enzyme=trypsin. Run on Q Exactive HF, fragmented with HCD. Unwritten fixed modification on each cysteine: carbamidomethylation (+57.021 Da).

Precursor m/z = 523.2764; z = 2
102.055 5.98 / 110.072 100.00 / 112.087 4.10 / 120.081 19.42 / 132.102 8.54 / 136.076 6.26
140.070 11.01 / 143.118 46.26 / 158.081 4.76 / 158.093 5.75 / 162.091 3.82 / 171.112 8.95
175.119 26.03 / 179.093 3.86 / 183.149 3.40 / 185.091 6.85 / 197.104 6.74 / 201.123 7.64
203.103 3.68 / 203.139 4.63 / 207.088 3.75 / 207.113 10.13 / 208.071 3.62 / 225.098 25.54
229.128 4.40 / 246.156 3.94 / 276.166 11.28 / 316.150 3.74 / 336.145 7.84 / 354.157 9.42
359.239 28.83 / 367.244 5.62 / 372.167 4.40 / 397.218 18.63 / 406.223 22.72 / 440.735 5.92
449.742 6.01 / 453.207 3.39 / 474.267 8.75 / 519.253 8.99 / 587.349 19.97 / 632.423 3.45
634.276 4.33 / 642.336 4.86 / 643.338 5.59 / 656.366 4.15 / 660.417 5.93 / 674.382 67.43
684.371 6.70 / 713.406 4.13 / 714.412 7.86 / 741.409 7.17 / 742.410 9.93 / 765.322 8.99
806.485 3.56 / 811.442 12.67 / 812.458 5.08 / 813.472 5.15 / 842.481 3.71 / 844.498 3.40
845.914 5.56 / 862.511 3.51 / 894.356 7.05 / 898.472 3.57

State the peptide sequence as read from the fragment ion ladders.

Precursor: m/z 523.2764; charge: 2+; neutral mass: 1044.538 Da.

y series, C-terminal end first, starting from the mass of water plus a proton (19.018):
y1 175.119: +156.101 = R
y2 246.156: +71.037 = A
y3 359.239: +113.083 = L/I
y4 474.267: +115.028 = D
y5 587.349: +113.082 = L/I
y6 674.382: +87.033 = S
y7 811.442: +137.060 = H
y8 898.472: +87.030 = S
Gap from the last y ion to MH+: 147.07 = F

Calculated mass 1044.535 Da; matched peptide FSHSLDLAR. The ladders do not distinguish L from I.

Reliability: 0.99
Identified fragments:
110.072	immonium H
674.382	y6
359.239	y3
175.119	y1
225.098	int(SH)
406.223	y7^2+
587.349	y5
120.081	immonium F
397.218	y7-H2O^2+
811.442	y7
207.113	a2
354.157	b3-H2O
474.267	y4
201.123	int(SL)
197.104	int(SH-CO)
449.742	y8^2+
440.735	y8-H2O^2+
158.093	y1-NH3
372.167	b3
229.128	y2-NH3
656.366	y6-H2O
112.087	immonium R-NH3
246.156	y2
207.088	int(SH-H2O)
316.150	int(SLD)
898.472	y8
453.207	int(HSLD)